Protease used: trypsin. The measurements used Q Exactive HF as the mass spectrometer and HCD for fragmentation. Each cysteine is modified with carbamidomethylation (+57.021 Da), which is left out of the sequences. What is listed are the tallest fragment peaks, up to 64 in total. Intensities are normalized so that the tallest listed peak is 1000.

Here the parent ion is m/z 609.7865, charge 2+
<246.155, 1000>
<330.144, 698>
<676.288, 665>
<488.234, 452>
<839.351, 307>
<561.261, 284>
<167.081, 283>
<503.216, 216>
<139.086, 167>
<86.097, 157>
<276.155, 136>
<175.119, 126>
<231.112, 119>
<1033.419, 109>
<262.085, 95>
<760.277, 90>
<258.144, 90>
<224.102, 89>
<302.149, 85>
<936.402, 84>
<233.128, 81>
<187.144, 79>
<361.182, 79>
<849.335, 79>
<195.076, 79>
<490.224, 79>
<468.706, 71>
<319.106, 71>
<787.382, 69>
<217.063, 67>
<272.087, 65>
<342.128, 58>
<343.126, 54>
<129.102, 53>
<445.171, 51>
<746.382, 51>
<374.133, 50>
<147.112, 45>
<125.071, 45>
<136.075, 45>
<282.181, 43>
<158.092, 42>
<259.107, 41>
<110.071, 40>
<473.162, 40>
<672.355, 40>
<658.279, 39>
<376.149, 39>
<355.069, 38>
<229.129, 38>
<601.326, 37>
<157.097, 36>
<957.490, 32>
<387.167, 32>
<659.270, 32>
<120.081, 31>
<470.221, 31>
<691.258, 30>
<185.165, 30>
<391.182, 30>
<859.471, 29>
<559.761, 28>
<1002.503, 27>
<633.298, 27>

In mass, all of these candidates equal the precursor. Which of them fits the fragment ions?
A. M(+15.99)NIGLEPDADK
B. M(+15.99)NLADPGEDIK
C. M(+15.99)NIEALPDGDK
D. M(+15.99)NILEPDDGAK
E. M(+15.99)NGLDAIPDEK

Best fit: E

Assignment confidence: very high, 99%
Peak assignments:
147.112	y1
276.155	y2
391.182	y3
488.234	y4
672.355	y6
787.382	y7
957.490	y9
262.085	b2
319.106	b3
129.102	y1-18
258.144	y2-18
470.221	y4-18
86.097	imm. L/I